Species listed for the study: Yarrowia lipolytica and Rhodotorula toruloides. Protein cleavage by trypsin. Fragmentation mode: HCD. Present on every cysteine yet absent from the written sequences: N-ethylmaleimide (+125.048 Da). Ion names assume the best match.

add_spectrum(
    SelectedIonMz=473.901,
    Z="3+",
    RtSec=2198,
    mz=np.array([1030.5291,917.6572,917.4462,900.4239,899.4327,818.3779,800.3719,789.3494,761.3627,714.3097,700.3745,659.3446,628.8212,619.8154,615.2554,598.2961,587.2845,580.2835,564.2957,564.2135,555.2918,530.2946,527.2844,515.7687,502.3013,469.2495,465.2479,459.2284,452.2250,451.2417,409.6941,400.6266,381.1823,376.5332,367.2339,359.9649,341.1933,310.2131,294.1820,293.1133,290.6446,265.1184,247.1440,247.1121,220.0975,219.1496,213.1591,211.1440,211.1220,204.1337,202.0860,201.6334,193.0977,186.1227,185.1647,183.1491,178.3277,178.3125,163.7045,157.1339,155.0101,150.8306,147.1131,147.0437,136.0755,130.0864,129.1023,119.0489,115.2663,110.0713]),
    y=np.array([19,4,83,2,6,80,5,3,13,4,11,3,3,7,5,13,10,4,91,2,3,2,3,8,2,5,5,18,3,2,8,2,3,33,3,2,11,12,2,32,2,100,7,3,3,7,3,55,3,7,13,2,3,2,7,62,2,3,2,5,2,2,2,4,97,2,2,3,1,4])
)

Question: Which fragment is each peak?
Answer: imm. H 110.0713; y_1-H2O 129.1023; y_1-NH3 130.0864; imm. Y 136.0755; y_1 147.1131; PL-CO internal 183.1491; LV-CO internal 185.1647; y_2-H2O 186.1227; y_2 204.1337; PL internal 211.1440; LV internal 213.1591; a_2 265.1184; y_5-H2O^2 290.6446; b_2 293.1133; PLV internal 310.2131; y_3 341.1933; PLVG internal 367.2339; y_10^3 376.5332; y_6^2 381.1823; y_7^2 409.6941; y_4-H2O 451.2417; y_4-NH3 452.2250; y_8^2 459.2284; y_4 469.2495; y_9^2 515.7687; PLVGY internal 530.2946; y_10-H2O^2 555.2918; y_10^2 564.2957; y_5-H2O 580.2835; y_5 598.2961; y_11-H2O^2 619.8154; y_11^2 628.8212; b_6 659.3446; y_6 761.3627; y_7-H2O 800.3719; y_7 818.3779; y_8-H2O 899.4327; y_8-NH3 900.4239; y_8 917.4462; y_9 1030.5291

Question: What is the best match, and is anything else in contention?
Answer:
1. YEPLVGYEQHGK	confident, 99%